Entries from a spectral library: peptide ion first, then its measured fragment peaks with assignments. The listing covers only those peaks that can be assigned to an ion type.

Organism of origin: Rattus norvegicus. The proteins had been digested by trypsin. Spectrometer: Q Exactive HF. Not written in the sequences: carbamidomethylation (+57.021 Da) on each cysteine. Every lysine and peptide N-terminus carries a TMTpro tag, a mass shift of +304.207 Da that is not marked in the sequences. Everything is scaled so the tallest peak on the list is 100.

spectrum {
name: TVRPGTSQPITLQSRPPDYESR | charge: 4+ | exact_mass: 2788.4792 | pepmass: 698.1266
peak,mz,Height,Ion
1,112.087,1.2,imm R-NH3
2,158.092,1.0,y1-NH3
3,175.119,3.2,y1
4,262.151,9.9,y2
5,406.262,1.1,b1
6,554.257,8.2,y4
7,644.405,2.2,b3-NH3
8,661.432,1.9,b3
9,721.918,2.1,b11 2+
10,766.336,1.6,y6
11,863.389,11.3,y7
12,1089.495,1.9,y9-NH3
13,1103.649,1.3,a8
14,1131.644,5.7,b8
15,1217.551,1.2,y10-NH3
16,1341.782,2.5,b10
17,1424.817,1.8,b11-H2O
18,1431.688,1.1,y12-NH3
19,1448.713,1.8,y12
20,1555.912,1.6,b12
21,1658.849,8.8,y14
22,1683.975,1.0,b13
23,1786.900,1.4,y15
24,1873.937,2.6,y16
25,1899.109,1.3,a15
26,1927.104,4.9,b15
27,2129.063,9.0,y19
28,2236.237,12.4,b18
29,2399.300,1.4,b19
30,2500.349,5.1,a20
31,2528.343,11.9,b20
32,2789.483,100.0,precursor
}
Match probability: 99%

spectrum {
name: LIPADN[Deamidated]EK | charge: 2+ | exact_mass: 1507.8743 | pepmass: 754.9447
peak,mz,Height,Ion
1,141.102,1.0,internal-PA-CO
2,169.097,1.1,internal-PA
3,284.124,1.5,internal-PAD
4,305.214,15.6,intact tag
5,390.304,18.1,a1
6,399.151,2.4,internal-PADN[Deamidated]
7,418.299,85.4,b1
8,451.320,21.5,y1
9,503.388,11.5,a2
10,528.194,2.1,internal-PADN[Deamidated]E
11,531.383,77.7,b2
12,546.299,1.1,y7 2+
13,562.352,4.6,y2-H2O
14,580.363,52.5,y2
15,628.435,1.2,b3
16,677.379,1.0,y3-H2O
17,678.363,1.3,y3-NH3
18,695.390,38.5,y3
19,699.473,4.6,b4
20,810.417,11.4,y4
21,814.500,18.8,b5
22,881.454,6.2,y5
23,929.527,17.8,b6
24,960.496,5.9,y6-H2O
25,978.507,100.0,y6
26,1058.570,4.4,b7
27,1073.580,1.0,y7-H2O
28,1091.591,14.1,y7
29,1508.882,74.2,precursor
}
Match probability: 99%